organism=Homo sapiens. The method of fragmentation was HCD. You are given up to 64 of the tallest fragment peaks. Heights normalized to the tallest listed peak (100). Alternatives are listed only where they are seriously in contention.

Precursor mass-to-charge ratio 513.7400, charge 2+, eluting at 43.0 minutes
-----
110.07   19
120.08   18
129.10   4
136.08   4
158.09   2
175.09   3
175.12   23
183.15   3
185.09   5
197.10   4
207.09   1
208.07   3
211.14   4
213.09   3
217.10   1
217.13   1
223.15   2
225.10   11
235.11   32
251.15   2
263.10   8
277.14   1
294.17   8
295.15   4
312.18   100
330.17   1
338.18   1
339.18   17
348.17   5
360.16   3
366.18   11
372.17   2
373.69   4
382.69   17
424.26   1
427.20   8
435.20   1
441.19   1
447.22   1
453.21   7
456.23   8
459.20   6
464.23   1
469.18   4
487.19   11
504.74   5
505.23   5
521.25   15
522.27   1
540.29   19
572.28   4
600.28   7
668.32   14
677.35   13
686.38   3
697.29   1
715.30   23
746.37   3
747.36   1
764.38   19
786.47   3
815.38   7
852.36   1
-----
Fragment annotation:
imm H	110.07
imm F	120.08
y1-NH3	158.09
y1	175.12
internal-SH-CO	197.10
internal-SH-H2O	207.09
internal-HL-CO	223.15
internal-SH	225.10
a2	235.11
internal-HL	251.15
b2	263.10
y2-H2O	294.17
y2-NH3	295.15
y2	312.18
y5-H2O²⁺	330.17
internal-SHL	338.18
y5²⁺	339.18
internal-HLD	366.18
internal-FSH	372.17
y6-H2O²⁺	373.69
y6²⁺	382.69
y3	427.20
y7-H2O²⁺	447.22
internal-SHLD	453.21
y7²⁺	456.23
a4	459.20
b4-H2O	469.18
b4	487.19
precursor-H2O²⁺	504.74
precursor-NH3²⁺	505.23
y4	540.29
a5	572.28
b5	600.28
y5	677.35
b6-H2O	697.29
b6	715.30
y6-H2O	746.37
y6	764.38
b7	852.36
Possible peptides: {"DFSHLDHR": "firm"}
Modifications: none
Order not fixed by the main ion series: none